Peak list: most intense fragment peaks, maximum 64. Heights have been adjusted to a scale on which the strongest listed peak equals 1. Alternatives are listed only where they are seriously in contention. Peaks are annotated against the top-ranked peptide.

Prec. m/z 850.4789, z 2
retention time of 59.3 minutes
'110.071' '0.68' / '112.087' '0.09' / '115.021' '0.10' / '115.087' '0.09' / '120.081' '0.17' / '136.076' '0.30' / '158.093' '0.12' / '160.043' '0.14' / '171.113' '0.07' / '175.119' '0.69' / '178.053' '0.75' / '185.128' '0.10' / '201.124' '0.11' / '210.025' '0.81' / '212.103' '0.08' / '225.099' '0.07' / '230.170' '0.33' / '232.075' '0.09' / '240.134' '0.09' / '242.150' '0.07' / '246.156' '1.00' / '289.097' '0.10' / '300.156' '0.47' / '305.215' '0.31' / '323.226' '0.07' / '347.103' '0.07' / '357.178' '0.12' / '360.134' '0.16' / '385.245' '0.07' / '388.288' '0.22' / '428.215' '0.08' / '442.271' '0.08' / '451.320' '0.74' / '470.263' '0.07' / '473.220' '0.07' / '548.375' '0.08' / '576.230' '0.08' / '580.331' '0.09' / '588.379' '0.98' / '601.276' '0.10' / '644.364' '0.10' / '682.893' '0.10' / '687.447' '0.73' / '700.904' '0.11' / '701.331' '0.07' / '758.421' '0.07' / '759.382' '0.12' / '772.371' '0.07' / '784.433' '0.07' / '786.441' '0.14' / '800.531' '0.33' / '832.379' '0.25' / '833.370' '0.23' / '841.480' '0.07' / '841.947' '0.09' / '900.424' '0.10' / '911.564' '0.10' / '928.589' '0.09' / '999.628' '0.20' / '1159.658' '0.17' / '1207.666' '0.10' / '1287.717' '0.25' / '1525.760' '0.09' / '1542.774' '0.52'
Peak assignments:
ion	m/z
y1+	451.320
y2+	588.379
y3+	687.447
y4+	800.531
y5+	928.589
y6+	999.628
y7+	1159.658
y7++	580.331
y9+	1287.717
y9++	644.364
y10++	700.904
y11++	758.421
b2+	185.128
b3+	300.156
b5+	470.263
b7+	701.331
b8+	772.371
b9+	900.424
y5-NH3+	911.564
precursor-H2O++	841.480
int. IGA	242.150
int. GAC[Carbamidomethyl]	289.097
int. ADIG	357.178
int. C[Carbamidomethyl]AQ	360.134
int. C[Carbamidomethyl]AQI	473.220
imm(H)	110.071
whole tag	305.215
Best match: LADIGAC[Carbamidomethyl]AQIVHK[TMTpro] [99%]
Modified residues: carbamidomethylation on C7 and a TMTpro tag on K13 | Theoretical neutral mass: 1698.9412 Da | Precursor error: +1.2 ppm | Intensity explained: 46% | Backbone bonds with an ion: 11 of 12 | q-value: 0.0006 | Protein match: Cystathionine gamma-lyase (Cth, Q8VCN5) | Position in protein: 165-177 | Precursor neutral mass: 1698.943 Da | Residues whose order the peaks leave open: L1-A2

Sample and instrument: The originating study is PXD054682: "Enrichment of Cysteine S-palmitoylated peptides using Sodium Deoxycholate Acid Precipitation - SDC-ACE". Organisms in this study: Acyrthosiphon pisum and Mus musculus. Conditions of this sample: material: tissue membrane protein fraction (pooled TMT mix of six tissues); tmt channels: kidney, heart, brain, liver, brown adipose tissue, white adipose tissue (2 replicates each), tissue mixture; extract: SDC-ACE enriched de-palmitoylated peptides; method: TMTpro labelling, high pH RP fractionation, Orbitrap Exploris 480, HCD; fraction: high pH fraction 04. Digest: trypsin. Ions fragmented via HCD.